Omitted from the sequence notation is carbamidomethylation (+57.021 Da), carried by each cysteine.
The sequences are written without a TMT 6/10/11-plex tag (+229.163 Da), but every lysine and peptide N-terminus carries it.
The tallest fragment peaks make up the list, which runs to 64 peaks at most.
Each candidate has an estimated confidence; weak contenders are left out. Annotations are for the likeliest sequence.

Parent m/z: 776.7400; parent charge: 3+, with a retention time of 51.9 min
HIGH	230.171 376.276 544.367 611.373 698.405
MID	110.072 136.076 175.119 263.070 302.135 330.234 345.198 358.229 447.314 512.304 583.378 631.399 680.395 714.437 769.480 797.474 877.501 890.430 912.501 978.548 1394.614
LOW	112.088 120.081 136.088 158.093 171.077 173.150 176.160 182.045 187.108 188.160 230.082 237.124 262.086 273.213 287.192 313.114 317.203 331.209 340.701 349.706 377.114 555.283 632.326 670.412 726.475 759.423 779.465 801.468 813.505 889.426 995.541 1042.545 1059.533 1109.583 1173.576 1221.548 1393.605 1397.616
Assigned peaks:
376.276 → y1
447.314 → y2
544.367 → y3
631.399 → y4
1042.545 → y7
287.192 → b1
358.229 → b2
512.304 → b4
611.373 → b5
698.405 → b6
797.474 → b7
912.501 → b8
1059.533 → b9
1173.576 → b10
714.437 → y5-CH4SO
877.501 → y6-CH4SO
978.548 → y7-CH4SO
680.395 → b6-H2O
779.465 → b7-H2O
995.541 → b9-CH4SO
1109.583 → b10-CH4SO
330.234 → a2
583.378 → a5
670.412 → a6
769.480 → a7
187.108 → internal VS
262.086 → internal M(+15.99)N
263.070 → internal DM(+15.99)
302.135 → internal SVD
377.114 → internal DM(+15.99)N
136.076 → Imm-Y
230.171 → whole tag
Assignment: GAPGVSVDM(+15.99)NITYM(+15.99)SPAK [confident]
Chemical formula: C95[13C]8H168N22[15N]2O32S2; Calculated mass: 2327.1907 Da; Error: +3.2 ppm; Backbone bonds with an ion: 14 of 17; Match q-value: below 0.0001; Source protein: Acyl-coenzyme A thioesterase 13 (Acot13, Q9CQR4); Taxon: Mus musculus; Order not shown by the fragments: P3-G4, T12-M14

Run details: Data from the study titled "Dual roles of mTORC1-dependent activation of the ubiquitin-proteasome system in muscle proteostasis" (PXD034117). Taxonomy: Mus musculus. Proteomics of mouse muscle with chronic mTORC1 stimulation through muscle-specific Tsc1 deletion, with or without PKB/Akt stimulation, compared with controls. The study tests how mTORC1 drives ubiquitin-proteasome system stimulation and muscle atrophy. Recorded for this sample: material: skeletal muscle. Cleaved with trypsin. Instrument of acquisition: Q Exactive HF.